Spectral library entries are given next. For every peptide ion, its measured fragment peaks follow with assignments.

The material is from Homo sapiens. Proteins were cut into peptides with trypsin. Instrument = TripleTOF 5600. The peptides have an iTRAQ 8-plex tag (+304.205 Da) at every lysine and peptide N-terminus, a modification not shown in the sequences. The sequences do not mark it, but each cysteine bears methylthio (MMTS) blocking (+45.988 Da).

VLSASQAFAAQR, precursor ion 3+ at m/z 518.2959
136.076 999
141.098 385
143.105 348
145.107 324
147.109 284
149.117 163
159.094 297
175.120 617 y1
201.181 449
203.186 344
205.192 306
215.113 162
216.094 142
219.112 199
219.191 284
223.111 263
229.113 122
251.101 122
272.170 143
286.153 184 y2-NH3
288.205 142
293.696 162
303.174 203 y2
304.222 163
305.214 483 whole tag
348.258 142
366.134 143
374.212 150 y3
375.267 142
376.248 991
400.187 182
404.278 990 b1
417.220 225
418.292 406
433.272 224
434.256 131
436.257 284
445.252 384 y4
451.318 752
489.331 682
546.347 122
562.322 224
586.377 203
587.324 515
592.323 489 y5
593.313 101
602.422 122
604.401 203 b3
617.389 143
657.422 122 b4-H2O
662.403 101
663.361 351 y6
675.406 123
689.462 101
693.370 113
702.357 324
730.450 223
731.485 122
736.372 129
791.419 101 y7
865.453 162
878.459 162 y8
952.468 162
1034.676 524
Match probability: 0.99

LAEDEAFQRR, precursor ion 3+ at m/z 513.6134
101.071 165 immonium Q
102.055 186 immonium E
110.073 723
112.089 124
128.063 114
130.070 114
132.079 134
139.086 114
141.098 278
143.102 437
145.104 550
147.110 288
155.082 113
157.102 237
158.090 310 y1-NH3
159.106 190
160.088 165
161.113 267
162.099 123
163.110 272
165.109 176
173.126 103
175.120 715 y1
199.072 123
201.088 134
201.182 999
203.185 364
205.191 165
219.194 473
221.194 165
223.201 103
227.072 124
233.136 103
243.159 131
245.082 144
291.667 154
301.177 144
304.224 286
305.209 372 whole tag
305.219 265
316.114 167
323.227 130
376.248 944
403.726 350
418.295 622 b1
425.235 132
442.261 299 y3-NH3
448.235 103
451.315 727
489.330 278 b2
505.297 132
582.362 124
583.329 206
583.344 203
589.316 248 y4-NH3
600.321 137
617.364 145
618.368 197 b3
650.312 144
677.382 131 y5
697.413 104
733.410 267 b4
841.487 132
1538.832 729
Match probability: 0.99

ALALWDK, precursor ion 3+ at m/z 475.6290
130.064 126
132.080 269
136.075 189
141.101 210
142.067 126
143.100 293
145.100 168
159.091 999 immonium W
175.118 105
201.182 440
203.182 147
205.189 126
219.195 314
221.193 143
303.195 84
304.227 126
305.210 201 whole tag
305.212 251
348.258 106 a1
375.246 105
376.246 638 b1
388.249 138
418.295 356
451.316 672 y1
461.329 168 a2
488.323 84
489.334 882 b2
490.326 105
516.355 84
522.347 63
525.292 63
531.384 63
532.377 63 a3
547.339 63
548.348 85
560.366 617 b3
566.340 272 y2
620.387 42
673.464 169 b4
719.454 42
747.443 42
752.413 147 y3
865.472 42
865.522 21 y4
1046.570 21
1101.553 21
1121.607 21
1132.306 21
1225.746 21
1275.220 22
Match probability: 0.99

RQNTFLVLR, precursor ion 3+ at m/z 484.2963
110.072 597
112.086 160 immonium R-NH3
130.066 160
141.095 182
143.105 297
145.107 182
157.104 160
158.090 228 y1-NH3
159.094 297
161.112 275
162.095 137
163.102 228
171.082 137
173.127 137
175.120 826 y1
185.169 114
188.152 137
195.083 114
201.183 999
203.188 207
205.187 292
219.193 420
221.194 226
271.179 178 y2-NH3
304.225 138
305.209 182
305.212 420 whole tag
323.226 161
364.250 115
376.237 114
387.281 160
388.739 137
402.732 137 b4++
418.302 160
419.248 251
440.276 275
444.288 251
451.315 184
462.295 114
476.269 183 b5++
500.362 342 y4
518.816 91
532.815 297 b6++
544.346 91
647.422 207 y5
652.890 114
676.414 68
760.415 76
776.471 68
863.523 137
912.528 46
935.479 68
951.502 68
990.557 137 y8
991.498 46
1003.562 46
1005.464 46
1017.523 46
1036.609 51
1064.627 50 b6
1104.669 46
1196.652 46
1450.873 865 precursor
1462.917 30
Match probability: 0.98

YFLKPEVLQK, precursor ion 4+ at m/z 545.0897
110.072 42
129.102 45
136.077 77 immonium Y
139.088 110
141.096 173
143.103 267
145.105 347
147.109 180
149.120 83
157.102 61
158.092 76
159.098 117
161.111 68
175.120 329
199.109 212
201.183 609
203.184 199
205.192 107
219.196 263
221.196 93
223.202 53
227.104 530
255.146 69
272.173 999
274.187 102
298.174 89
304.216 58
305.209 258
305.211 93 whole tag
326.171 258 int(PEV)
344.169 48
373.248 42
375.295 42
388.285 84
418.294 177
440.284 144 a1
451.316 562 y1
452.313 42
461.302 79
468.274 409 b1
475.325 67
561.357 85
561.369 48
562.352 198 y2-NH3
574.384 49
579.377 255 y2
580.363 84
580.866 409 b4++
581.380 129
587.348 73 a2
588.384 81
615.338 339 b2
659.414 45
692.460 264 y3
728.435 128 b3
745.460 87
791.537 45 y4
816.513 320
856.525 91
1017.619 46 y6
1082.632 45
1088.643 65
1132.721 49
1386.819 103 b6
Match probability: 0.99